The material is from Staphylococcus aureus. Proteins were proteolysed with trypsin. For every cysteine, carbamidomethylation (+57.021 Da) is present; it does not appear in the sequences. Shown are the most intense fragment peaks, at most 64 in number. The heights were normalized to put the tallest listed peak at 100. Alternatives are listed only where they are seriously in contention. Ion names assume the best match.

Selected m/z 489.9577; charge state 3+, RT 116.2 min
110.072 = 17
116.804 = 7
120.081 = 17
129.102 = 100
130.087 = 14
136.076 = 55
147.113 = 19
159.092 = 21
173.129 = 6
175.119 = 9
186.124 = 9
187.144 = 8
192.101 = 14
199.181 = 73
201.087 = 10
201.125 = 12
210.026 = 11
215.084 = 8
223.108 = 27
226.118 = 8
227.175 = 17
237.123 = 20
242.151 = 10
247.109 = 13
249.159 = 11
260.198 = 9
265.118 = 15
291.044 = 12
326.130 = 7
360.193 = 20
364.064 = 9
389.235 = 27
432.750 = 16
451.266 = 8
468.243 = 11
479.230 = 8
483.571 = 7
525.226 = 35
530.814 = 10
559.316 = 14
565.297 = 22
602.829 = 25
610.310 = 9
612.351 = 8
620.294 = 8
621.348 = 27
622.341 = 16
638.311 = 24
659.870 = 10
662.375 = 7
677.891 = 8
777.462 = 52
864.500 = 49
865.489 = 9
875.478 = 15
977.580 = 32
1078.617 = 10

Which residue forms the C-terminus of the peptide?
Residue: arginine (R).

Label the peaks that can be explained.
mz,ion
175.119,y1+
451.266,y3+
777.462,y6+
389.235,y6++
864.500,y7+
432.750,y7++
977.580,y8+
1078.617,y9+
621.348,y10++
677.891,y11++
227.175,b2+
530.814,y9-H2O++
199.181,a2+
136.076,imm(Y)

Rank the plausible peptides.
- IIYTLSPTKIYR | 0.99

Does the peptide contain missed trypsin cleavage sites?
Missed sites: 1, after K9.

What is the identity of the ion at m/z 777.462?
The signal at m/z 777.462 corresponds to y6+, namely the last 6 residues (PTKIYR), charge 1+.

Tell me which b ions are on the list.
b2.

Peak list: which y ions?
y1, y3, y6, y7, y8, y9, y10 and y11.